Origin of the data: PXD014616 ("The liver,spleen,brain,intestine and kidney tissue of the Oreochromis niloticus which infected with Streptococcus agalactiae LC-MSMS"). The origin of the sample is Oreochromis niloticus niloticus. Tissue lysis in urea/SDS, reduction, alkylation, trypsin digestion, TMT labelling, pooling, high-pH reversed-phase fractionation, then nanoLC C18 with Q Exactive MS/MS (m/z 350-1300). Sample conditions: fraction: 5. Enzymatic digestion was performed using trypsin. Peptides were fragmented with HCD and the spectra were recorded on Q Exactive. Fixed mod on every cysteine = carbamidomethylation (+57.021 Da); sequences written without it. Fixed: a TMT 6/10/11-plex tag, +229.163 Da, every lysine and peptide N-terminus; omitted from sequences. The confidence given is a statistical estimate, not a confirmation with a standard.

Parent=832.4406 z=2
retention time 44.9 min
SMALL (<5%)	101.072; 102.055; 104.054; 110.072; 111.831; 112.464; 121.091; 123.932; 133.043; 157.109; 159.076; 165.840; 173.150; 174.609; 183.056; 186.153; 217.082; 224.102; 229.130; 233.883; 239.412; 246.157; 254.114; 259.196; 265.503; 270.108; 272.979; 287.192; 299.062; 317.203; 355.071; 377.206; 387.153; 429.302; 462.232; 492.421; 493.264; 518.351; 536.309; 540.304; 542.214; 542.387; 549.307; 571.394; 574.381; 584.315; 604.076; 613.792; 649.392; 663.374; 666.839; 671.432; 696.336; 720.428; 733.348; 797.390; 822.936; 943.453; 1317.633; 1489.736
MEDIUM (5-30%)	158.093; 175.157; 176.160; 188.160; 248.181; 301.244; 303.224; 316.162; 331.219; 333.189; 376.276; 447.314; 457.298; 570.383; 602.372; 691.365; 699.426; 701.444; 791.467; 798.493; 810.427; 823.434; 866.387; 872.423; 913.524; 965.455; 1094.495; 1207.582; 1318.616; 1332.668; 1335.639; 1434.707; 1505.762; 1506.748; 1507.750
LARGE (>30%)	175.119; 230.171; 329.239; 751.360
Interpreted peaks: 230.171: cleaved tag, 329.239: b(1)+, 751.360: y(7)+, 175.119: y(1)+, 301.244: a(1)+, 457.298: b(2)+, 699.426: b(4)+, 333.189: y(3)+, 913.524: b(6)+, 1335.639: y(12)+, 1207.582: y(11)+, 1094.495: y(10)+, 823.434: prec-H2O++, 158.093: y(1)-NH3+, 570.383: b(3)+, 965.455: y(9)+, 866.387: y(8)+, 798.493: b(5)+, 1318.616: y(12)-NH3+, 316.162: y(3)-NH3+, 542.387: a(3)+, 102.055: imm(E), 229.130: y(2)-NH3+, 671.432: a(4)+, 429.302: a(2)+, 1317.633: y(12)-H2O+, 101.072: imm(Q), 246.157: y(2)+, 159.076: internal SA, 733.348: y(7)-H2O+, 217.082: internal DT, 157.109: y(1)-H2O+, 462.232: y(4)+
Sequences that fit:
1) VQLEVDTTSESAR [99%]
Elemental formula: C66[13C]4H119N18[15N]O27 | Theoretical neutral mass: 1662.8627 Da | Precursor error: +2.4 ppm | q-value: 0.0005 | Measured neutral mass: 1662.867 Da